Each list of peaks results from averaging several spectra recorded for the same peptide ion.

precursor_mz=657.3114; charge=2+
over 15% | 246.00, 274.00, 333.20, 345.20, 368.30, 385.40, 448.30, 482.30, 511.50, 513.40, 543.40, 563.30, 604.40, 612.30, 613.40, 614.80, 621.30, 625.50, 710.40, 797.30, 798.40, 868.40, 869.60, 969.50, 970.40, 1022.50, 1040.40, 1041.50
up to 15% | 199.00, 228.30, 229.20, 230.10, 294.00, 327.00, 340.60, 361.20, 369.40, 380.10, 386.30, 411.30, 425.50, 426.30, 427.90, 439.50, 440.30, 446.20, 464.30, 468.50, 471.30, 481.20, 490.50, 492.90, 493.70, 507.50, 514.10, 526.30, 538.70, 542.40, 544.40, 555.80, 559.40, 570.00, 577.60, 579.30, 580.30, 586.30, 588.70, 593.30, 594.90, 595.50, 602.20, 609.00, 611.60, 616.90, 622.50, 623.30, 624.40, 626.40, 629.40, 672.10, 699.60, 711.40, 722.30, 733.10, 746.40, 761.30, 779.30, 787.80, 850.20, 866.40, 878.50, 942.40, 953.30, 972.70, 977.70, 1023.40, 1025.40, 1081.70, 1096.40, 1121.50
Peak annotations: y3 361.20; y4 448.30; y5 563.30; y6 710.40; y7 797.30; y8 868.40; y9 969.50; b3 345.20; b4 446.20; b6 604.40; b8 866.40; b9 953.30; b6-H2O 586.30; b11-H2O 1121.50; b2 or y2 274.00; y10-H2O or b10-H2O 1022.50; b10 or y10 1040.40; y6 isotope 711.40; y7 isotope 798.40; y8 isotope 869.60; y9 isotope 970.40
Candidate: C(cam)IATASFDSSVR, very high, 99%
Modifications: carbamidomethylation on C1
Chemical formula: C54H88N16O20S
Explained intensity: 38%
Stretches of unproven order: C1-A3, S10-R12

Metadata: The sample under study is from Schizosaccharomyces pombe. Fragmentation = CID. Expect fragment mass errors of up to 0.5 m/z.